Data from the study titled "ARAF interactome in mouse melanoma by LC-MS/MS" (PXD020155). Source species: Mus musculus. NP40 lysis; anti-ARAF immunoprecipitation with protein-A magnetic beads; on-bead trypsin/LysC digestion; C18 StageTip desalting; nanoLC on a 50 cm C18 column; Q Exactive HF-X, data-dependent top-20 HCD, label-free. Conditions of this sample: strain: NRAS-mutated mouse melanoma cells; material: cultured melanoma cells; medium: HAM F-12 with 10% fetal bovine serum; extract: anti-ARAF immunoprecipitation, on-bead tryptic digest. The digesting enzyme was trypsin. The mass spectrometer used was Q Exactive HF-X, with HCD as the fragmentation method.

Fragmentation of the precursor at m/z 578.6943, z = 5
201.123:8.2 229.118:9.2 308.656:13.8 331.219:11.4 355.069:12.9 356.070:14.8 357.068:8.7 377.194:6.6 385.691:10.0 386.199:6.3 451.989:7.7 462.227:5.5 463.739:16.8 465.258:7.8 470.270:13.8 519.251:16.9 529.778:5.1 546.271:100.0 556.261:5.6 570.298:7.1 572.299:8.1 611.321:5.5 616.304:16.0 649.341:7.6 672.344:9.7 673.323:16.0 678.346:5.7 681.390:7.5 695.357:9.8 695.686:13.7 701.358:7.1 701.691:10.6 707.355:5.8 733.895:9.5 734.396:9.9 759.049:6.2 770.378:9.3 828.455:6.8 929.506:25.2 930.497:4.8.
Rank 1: GGRPGLSSLPPRGPHHLDNSSPGPGSEAR
Estimated probability: 90%
Calculated monoisotopic mass: 2888.4390 Da
Intensity explained: 29%
Source protein: Ataxin-2-like protein (Atxn2l, Q7TQH0)
Residues: 369-397
Protein's organism: Mus musculus
Order taken from the database: G1-H15, H16-D18, S26-R29
Marked peaks: 308.656 y6²⁺ | 385.691 y8²⁺ | 462.227 y4 | 519.251 y5 | 611.321 b18³⁺ | 616.304 y6 | 649.341 b19³⁺ | 673.323 y7 | 678.346 b20³⁺ | 695.357 b8-NH3 | 707.355 b21³⁺ | 733.895 b15²⁺ | 734.396 b15²⁺ M+1 | 770.378 y8